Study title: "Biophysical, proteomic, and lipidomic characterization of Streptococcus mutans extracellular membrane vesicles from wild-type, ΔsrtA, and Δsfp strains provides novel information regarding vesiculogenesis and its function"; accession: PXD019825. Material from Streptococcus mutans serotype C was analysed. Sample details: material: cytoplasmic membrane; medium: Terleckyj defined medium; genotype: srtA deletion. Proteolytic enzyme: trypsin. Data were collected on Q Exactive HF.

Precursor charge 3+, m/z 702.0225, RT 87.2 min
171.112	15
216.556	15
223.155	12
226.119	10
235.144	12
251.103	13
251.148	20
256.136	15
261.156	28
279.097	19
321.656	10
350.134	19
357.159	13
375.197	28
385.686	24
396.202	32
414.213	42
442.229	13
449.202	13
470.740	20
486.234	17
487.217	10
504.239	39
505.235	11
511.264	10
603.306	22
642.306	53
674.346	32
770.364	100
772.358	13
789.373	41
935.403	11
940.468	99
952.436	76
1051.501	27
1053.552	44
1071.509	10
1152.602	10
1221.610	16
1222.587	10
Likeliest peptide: HIYPMQIGLVYDAVENNK [99%]
Formula: C95H146N24O28S
Calculated mass: 2103.0459 Da
Precursor mass error: -0.1 ppm
Intensity explained: 91%
Bond coverage: 15 of 17
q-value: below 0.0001
From protein: Osmoprotectant ABC transporter substrate-binding protein (IGS65_007395, A0AAX1K1X3)
Position in protein: 197-214
Precursor neutral mass: 2103.046 Da
Stretches of unproven order: H1-I2, N17-K18
Assignments:
m/z 171.112: IG internal
m/z 223.155: a2
m/z 251.103: YD-CO internal
m/z 251.148: b2
m/z 256.136: b4²⁺
m/z 261.156: y2
m/z 279.097: YD internal
m/z 321.656: b5²⁺
m/z 350.134: YDA internal
m/z 357.159: PMQ internal
m/z 375.197: y3
m/z 385.686: b6²⁺
m/z 396.202: b3-H2O
m/z 414.213: b3
m/z 442.229: b7²⁺
m/z 449.202: VYDA internal
m/z 470.740: b8²⁺
m/z 486.234: y4-H2O
m/z 487.217: y4-NH3
m/z 504.239: y4
m/z 511.264: b4
m/z 603.306: y5
m/z 642.306: b5
m/z 674.346: y6
m/z 770.364: b6
m/z 789.373: y7
m/z 935.403: y8-NH3
m/z 940.468: b8
m/z 952.436: y8
m/z 1051.501: y9
m/z 1053.552: b9
m/z 1221.610: y11